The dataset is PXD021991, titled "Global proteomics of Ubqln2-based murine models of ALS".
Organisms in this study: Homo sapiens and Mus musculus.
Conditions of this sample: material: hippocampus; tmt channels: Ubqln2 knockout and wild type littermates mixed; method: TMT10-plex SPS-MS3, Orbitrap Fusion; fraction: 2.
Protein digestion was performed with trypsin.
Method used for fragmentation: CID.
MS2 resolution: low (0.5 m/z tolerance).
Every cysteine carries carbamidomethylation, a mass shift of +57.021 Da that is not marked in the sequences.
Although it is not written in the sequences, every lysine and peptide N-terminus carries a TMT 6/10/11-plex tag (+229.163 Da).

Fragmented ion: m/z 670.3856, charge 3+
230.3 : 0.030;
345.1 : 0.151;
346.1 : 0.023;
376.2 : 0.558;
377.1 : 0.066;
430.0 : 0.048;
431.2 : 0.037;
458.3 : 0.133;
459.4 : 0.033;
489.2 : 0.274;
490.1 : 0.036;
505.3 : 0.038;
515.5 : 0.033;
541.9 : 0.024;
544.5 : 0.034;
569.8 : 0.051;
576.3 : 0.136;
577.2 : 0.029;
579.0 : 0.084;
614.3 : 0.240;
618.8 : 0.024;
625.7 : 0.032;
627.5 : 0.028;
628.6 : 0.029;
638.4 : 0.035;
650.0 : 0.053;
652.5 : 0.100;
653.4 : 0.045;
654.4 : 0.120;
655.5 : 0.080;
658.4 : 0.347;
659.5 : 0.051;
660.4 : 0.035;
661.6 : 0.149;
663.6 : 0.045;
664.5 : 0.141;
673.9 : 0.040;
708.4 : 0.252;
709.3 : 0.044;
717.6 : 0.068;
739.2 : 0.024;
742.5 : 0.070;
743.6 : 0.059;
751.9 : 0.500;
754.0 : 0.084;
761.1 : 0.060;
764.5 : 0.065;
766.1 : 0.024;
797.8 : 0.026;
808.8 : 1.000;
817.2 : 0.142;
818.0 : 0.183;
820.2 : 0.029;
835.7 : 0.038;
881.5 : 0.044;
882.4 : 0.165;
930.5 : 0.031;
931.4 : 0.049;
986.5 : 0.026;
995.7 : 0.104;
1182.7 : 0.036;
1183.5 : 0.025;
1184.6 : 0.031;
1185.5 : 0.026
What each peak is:
ion	m/z
y1	376.2
y2	489.2
y5	764.5
b7^2	458.3
b8	986.5
b12^2	673.9
b10-H2O^2	579.0
b11-H2O^2	614.3
b13-H2O^2	708.4
b14-H2O^2	751.9
b15-H2O^2	808.8
y3 or y10^2	576.3
p-H2O^3	664.5
y1+i	377.1
Candidate: EMALLAGATSATSSIK (prob. 99%)
Modified residues: only the fixed ones | Molecular formula: C81[13C]8H155N19[15N]2O28S | Monoisotopic mass: 2008.1280 Da | Error: +3.5 ppm | Share of listed intensity explained: 53% | Bonds covered: 6 of 15 | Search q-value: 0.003 | Protein's organism: Mus musculus | Residues whose order the peaks leave open: E1-G7, T9-A11